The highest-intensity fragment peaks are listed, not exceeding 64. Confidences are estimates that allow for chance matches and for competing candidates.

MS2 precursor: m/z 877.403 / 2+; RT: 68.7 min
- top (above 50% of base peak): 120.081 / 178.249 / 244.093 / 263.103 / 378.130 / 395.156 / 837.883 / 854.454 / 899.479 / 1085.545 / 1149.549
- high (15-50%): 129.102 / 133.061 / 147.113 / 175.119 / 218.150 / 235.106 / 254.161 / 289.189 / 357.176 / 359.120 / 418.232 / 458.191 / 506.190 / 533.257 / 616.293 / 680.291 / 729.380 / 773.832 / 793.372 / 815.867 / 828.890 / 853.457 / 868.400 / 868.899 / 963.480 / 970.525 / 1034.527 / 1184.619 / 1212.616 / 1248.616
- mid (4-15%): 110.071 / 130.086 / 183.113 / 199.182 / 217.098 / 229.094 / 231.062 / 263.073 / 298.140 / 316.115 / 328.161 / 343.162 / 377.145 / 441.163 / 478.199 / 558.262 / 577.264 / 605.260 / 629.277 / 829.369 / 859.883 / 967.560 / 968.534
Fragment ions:
* 120.081 = imm F
* 129.102 = y1-H2O
* 130.086 = y1-NH3
* 147.113 = y1
* 218.150 = y2
* 235.106 = a2
* 244.093 = internal-DAG
* 263.103 = b2
* 289.189 = y3
* 316.115 = internal-DEA
* 343.162 = internal-DQV
* 357.176 = internal-DAGL
* 359.120 = internal-DDQ
* 378.130 = b3
* 418.232 = y4
* 458.191 = internal-DDQV
* 506.190 = b4
* 533.257 = y5
* 577.264 = a5
* 605.260 = b5
* 616.293 = y12-NH3++
* 680.291 = y6
* 729.380 = y7-CH4SO
* 793.372 = y7
* 868.400 = prec-H2O++
* 868.899 = prec-NH3++
* 899.479 = y9-CH4SO
* 963.480 = y9
* 970.525 = y10-CH4SO
* 1034.527 = y10
* 1085.545 = y11-CH4SO
* 1149.549 = y11
* 1184.619 = y12-CH4SO
* 1248.616 = y12
Peptide candidates:
- FDDQVDAGLIM(ox)DEAAK (near certain, 99%)
Mods: oxidation on M11 | Formula: C74H116N18O29S | Share of listed intensity explained: 62% | Backbone bonds with an ion: 13 of 15 | Measured neutral mass: 1752.791 Da | Residues the ladder does not order: F1-D2, G8-L9

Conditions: Sample source (organism): Moorella thermoacetica ATCC 39073. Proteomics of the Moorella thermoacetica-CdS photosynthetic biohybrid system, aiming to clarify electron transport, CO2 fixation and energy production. Proteins extracted with 1% SDS and 8 M urea, sonicated, trypsin digested, C18 spin column cleanup; EASY-nano-LC 1200 coupled to Orbitrap Fusion Lumos, DDA, label-free. The sample: strain: ATCC 39073. The enzyme used for digestion was trypsin. Fragmentation: HCD; instrument: Orbitrap Fusion Lumos.